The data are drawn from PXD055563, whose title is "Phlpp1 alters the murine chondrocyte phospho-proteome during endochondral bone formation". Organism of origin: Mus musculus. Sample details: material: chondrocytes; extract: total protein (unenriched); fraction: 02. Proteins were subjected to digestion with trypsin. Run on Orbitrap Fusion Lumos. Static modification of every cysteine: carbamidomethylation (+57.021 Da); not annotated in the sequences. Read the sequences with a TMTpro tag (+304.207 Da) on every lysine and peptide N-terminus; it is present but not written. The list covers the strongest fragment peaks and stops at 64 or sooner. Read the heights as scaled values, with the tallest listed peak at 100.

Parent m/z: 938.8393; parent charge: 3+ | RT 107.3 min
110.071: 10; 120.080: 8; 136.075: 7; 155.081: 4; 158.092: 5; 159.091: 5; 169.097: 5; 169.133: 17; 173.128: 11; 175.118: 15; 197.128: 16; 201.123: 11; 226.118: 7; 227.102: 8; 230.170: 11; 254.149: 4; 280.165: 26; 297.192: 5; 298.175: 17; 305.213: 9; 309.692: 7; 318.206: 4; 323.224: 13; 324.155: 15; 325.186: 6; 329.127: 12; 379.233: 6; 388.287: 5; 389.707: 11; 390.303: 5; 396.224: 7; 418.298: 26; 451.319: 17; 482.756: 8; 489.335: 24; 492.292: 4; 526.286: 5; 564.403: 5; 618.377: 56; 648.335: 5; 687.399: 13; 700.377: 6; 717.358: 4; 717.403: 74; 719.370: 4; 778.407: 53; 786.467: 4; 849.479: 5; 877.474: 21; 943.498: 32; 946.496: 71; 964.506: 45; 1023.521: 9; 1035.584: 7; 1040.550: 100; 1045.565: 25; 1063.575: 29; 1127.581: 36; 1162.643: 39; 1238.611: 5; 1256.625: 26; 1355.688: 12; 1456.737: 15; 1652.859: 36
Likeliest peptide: LAECVSVVPVTVESPPEPGAVAFR
ID confidence: very strong, 99%
PTMs: only the fixed ones
Theoretical neutral mass: 2813.4958 Da
Mass error: +0.1 ppm
Explained intensity: 85%
Bond coverage: 17 of 23
Protein match: Docking protein 1 (Dok1, P97465)
Position in protein: 67-90
Species: Mus musculus
Precursor neutral mass: 2813.496 Da
Matched peaks: 120.08 (immonium F); 155.08 (internal PG); 158.09 (y_1-NH3); 169.13 (internal VP-CO); 173.13 (internal VT-CO); 175.12 (y_1); 197.13 (internal VP); 201.12 (internal VT); 226.12 (internal PGA); 227.10 (internal PE); 280.17 (internal PVT-H2O); 298.18 (internal PVT); 305.21 (whole tag); 324.16 (internal PPE); 325.19 (internal PGAV); 390.30 (a_1); 396.22 (internal PGAVA); 418.30 (b_1); 489.34 (b_2); 492.29 (y_4); 526.29 (internal PVTVE); 618.38 (b_3); 700.38 (y_7-NH3); 717.40 (y_7); 778.41 (b_4); 849.48 (a_5); 877.47 (b_5); 943.50 (y_9); 946.50 (b_6-H2O); 964.51 (b_6); 1023.52 (y_10-NH3); 1035.58 (a_7); 1040.55 (y_10); 1045.57 (b_7-H2O); 1063.58 (b_7); 1127.58 (y_11); 1162.64 (b_8); 1238.61 (y_12-H2O); 1256.63 (y_12); 1355.69 (y_13); 1456.74 (y_14); 1652.86 (y_16)